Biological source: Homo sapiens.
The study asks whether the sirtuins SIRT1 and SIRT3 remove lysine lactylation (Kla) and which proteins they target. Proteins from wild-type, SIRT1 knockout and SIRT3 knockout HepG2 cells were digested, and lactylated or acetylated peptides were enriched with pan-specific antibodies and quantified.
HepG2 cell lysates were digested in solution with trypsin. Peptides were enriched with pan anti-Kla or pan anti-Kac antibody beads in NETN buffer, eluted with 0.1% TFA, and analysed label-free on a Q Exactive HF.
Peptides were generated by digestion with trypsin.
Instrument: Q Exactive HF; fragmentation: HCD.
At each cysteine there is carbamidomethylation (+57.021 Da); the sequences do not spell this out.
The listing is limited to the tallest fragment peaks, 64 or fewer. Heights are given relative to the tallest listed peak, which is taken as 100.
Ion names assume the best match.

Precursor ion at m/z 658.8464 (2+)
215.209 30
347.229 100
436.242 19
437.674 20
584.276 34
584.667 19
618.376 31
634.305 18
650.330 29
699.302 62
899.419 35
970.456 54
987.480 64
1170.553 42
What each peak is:
mz,ion
347.229,y2 +K(lac)K
618.376,y5 +LSA
584.276,b6
699.302,b7 +D
899.419,b9 +LS
970.456,b10 +A
650.330,precursor-NH3 2+
Leading candidate: RPASGDDLSAK(lac)K (0.40); else something else (0.60)
Neutral mass: 1315.678 Da